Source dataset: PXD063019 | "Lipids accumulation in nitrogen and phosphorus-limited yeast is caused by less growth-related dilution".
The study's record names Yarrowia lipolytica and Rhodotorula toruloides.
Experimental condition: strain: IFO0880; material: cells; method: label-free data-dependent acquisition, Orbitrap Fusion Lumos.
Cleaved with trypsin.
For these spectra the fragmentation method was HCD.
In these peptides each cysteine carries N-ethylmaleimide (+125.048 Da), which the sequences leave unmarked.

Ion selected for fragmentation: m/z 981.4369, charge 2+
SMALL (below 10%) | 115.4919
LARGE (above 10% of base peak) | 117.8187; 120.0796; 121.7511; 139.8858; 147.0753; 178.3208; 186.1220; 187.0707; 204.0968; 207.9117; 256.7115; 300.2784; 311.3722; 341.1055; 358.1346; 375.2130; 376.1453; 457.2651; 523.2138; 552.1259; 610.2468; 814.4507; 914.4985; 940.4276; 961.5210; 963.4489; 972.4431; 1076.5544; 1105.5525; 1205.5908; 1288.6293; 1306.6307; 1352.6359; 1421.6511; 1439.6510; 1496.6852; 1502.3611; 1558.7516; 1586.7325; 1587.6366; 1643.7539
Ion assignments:
* 120.0796 = immonium F
* 147.0753 = y1
* 187.0707 = y2-17
* 204.0968 = y2
* 358.1346 = y4-18
* 375.2130 = b3
* 376.1453 = y4
* 523.2138 = y5
* 610.2468 = y6
* 814.4507 = b7
* 961.5210 = b8
* 972.4431 = precursor-18(2+)
* 1076.5544 = b9
* 1205.5908 = b10
* 1288.6293 = b11-64
* 1352.6359 = b11
* 1421.6511 = b12-18
* 1439.6510 = b12
* 1586.7325 = b13
* 1587.6366 = y14
* 1643.7539 = b14
Best match: AFRPQTLFDEM(+15.99)SFGDGQ
How sure: firm, 99%
Molecular formula: C86H124N22O29S
Theoretical neutral mass: 1960.8625 Da
Mass error: -1.7 ppm
Intensity explained: 70%
Cleavages seen: 11 of 16
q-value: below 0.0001
Organism: Rhodotorula toruloides
Measured neutral mass: 1960.859 Da
Specificity: one end was not made by the enzyme
Residues the ladder does not order: A1-R3, P4-L7